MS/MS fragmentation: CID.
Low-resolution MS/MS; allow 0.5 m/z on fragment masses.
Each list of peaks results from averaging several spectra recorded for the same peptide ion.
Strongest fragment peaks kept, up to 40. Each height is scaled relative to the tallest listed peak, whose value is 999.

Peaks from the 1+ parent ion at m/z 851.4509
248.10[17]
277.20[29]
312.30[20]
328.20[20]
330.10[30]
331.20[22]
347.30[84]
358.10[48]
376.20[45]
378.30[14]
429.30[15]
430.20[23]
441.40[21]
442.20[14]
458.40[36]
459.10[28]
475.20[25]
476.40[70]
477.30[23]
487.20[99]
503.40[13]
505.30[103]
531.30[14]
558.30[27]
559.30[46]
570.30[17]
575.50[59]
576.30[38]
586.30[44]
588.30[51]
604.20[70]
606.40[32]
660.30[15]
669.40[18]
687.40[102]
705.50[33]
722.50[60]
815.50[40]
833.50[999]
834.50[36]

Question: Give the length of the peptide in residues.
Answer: Peptide length = 7 residues.

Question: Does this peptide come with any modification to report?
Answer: No, there is none to report.

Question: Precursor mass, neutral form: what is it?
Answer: It comes to 850.444 Da, via (m/z − 1.00728) × 1.

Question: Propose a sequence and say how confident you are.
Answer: EFVEVTK
Chance of being right: 99%

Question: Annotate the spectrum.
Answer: 347.30 is y3; 487.20 is b4-H2O; 505.30 is b4; 687.40 is b6-H2O; 833.50 is parent-H2O

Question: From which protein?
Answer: Albumin (ALB, P02769), residues 250 to 256.

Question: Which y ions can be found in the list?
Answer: y3.

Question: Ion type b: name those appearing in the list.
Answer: b4.

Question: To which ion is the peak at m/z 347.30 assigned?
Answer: Peak m/z 347.30 -> y3: the last 3 residues (VTK), charge 1+.